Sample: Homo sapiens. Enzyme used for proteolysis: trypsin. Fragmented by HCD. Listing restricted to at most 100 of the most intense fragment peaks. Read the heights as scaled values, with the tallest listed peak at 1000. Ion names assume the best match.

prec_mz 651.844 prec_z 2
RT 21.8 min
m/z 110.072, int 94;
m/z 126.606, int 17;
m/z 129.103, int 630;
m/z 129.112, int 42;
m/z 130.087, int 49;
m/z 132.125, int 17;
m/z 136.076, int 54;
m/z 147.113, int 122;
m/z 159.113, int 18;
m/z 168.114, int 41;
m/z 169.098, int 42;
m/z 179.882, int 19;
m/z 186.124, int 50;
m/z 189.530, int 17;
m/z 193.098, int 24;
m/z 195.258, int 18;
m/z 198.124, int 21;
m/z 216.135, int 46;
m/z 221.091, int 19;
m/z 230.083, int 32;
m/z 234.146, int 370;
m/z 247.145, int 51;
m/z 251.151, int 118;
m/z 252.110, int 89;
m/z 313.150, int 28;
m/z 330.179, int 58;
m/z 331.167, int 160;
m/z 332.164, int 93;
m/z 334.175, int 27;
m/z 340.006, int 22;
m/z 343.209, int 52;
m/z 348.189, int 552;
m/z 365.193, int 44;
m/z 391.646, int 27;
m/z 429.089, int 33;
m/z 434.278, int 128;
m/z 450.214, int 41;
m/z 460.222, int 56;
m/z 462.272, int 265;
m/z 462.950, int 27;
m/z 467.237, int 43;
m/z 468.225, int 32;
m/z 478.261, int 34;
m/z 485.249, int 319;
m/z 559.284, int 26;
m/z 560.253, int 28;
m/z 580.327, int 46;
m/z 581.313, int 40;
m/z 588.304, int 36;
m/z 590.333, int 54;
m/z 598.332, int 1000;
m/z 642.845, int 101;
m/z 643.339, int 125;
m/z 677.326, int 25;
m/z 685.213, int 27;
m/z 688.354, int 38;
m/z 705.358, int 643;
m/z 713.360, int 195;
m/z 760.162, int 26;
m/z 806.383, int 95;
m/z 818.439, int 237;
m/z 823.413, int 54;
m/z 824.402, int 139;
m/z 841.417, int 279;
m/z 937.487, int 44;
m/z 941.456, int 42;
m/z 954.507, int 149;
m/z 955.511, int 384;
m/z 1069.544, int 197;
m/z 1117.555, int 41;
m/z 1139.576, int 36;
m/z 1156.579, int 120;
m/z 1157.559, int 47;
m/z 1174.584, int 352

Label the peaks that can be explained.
{"110.072": "imm H", "129.103": "y1-H2O", "130.087": "y1-NH3", "136.076": "imm Y", "147.113": "y1", "168.114": "b2-H2O", "169.098": "b2-NH3", "186.124": "b2", "193.098": "int(GY-CO)", "216.135": "y2-H2O", "221.091": "int(GY)", "234.146": "y2", "251.151": "int(LH)", "252.110": "int(HN)", "330.179": "y3-H2O", "331.167": "y3-NH3", "332.164": "b3-NH3", "334.175": "int(GYI)", "348.189": "y3", "365.193": "int(LHN)", "434.278": "a4", "462.272": "b4", "467.237": "y4-H2O", "468.225": "y4-NH3", "478.261": "b8²⁺", "485.249": "y4", "559.284": "y9²⁺", "580.327": "y5-H2O", "590.333": "b5", "598.332": "y5", "642.845": "p-H2O²⁺", "643.339": "p-NH3²⁺", "705.358": "b6", "713.360": "y6", "818.439": "b7", "823.413": "y7-H2O", "841.417": "y7", "937.487": "b8-H2O", "954.507": "y8", "955.511": "b8", "1069.544": "b9", "1156.579": "b10", "1157.559": "y10-NH3", "1174.584": "y10"}

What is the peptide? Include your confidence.
KGYIQDLHNSK (0.99)

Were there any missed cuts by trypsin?
missed=1; after K1.

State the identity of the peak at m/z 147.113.
m/z 147.113 is assigned as y1, that is, the last residue (K), charge 1+.

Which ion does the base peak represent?
That's y5 at m/z 598.332, in other words the last 5 residues (LHNSK), charge 1+.

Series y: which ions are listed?
y1, y2, y3, y4, y5, y6, y7, y8, y9 and y10.